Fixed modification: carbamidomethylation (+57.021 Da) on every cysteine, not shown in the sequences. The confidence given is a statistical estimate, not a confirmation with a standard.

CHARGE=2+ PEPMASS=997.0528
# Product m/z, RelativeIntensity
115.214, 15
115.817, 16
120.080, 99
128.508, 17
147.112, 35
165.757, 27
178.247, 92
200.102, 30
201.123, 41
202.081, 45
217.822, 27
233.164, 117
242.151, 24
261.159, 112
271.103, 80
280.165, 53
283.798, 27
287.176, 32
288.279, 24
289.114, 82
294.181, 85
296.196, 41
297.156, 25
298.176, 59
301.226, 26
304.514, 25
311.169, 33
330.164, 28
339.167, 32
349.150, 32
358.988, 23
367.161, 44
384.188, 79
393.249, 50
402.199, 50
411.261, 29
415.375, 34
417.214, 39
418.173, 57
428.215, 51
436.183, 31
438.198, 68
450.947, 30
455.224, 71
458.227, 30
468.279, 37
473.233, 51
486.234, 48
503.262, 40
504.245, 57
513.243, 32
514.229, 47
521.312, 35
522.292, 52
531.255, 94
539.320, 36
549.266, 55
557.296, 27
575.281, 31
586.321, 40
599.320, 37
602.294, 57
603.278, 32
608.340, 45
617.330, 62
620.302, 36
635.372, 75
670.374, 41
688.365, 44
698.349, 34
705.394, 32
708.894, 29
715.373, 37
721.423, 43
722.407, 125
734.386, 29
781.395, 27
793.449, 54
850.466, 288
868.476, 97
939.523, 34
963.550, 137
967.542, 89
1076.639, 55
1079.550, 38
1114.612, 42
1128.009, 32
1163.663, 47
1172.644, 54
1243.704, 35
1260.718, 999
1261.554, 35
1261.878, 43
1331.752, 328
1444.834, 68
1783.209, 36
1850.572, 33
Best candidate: LFSNSLAPSIIGASLEVFK, near certain, 99%
Mods: none
Elemental formula: C93H149N21O27
Monoisotopic mass: 1992.0932 Da
Matched intensity: 58%
Cleavages seen: 15 of 18
From protein: 2-amino-3-ketobutyrate coenzyme A ligase (kbl, A0A2G9II59)
Measured neutral mass: 1992.091 Da
Stretches of unproven order: L1-F2, S3-S5
What each peak is:
147.112  y1
294.181  y2
393.249  y3
522.292  y4
635.372  y5
722.407  y6
793.449  y7
850.466  y8
963.550  y9
1076.639  y10
1163.663  y11
1260.718  y12
1331.752  y13
1444.834  y14
261.159  b2
549.266  b5
531.255  b5-H2O
715.373  b7-H2O
233.164  a2
201.123  int. SL
202.081  int. SN
242.151  int. IGA
271.103  int. SNS-H2O
280.165  int. PSI-H2O
289.114  int. SNS
298.176  int. PSI
330.164  int. SLE
349.150  int. FSN
402.199  int. SNSL
411.261  int. PSII
436.183  int. FSNS
468.279  int. PSIIG
539.320  int. PSIIGA
120.080  imm F

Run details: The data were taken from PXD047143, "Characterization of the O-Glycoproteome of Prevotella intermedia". Material from Prevotella intermedia ATCC 25611 = DSM 20706 was analysed. Conditions of this sample: strain: ATCC 25611. Protease: trypsin. Spectra were acquired on Orbitrap Fusion Lumos.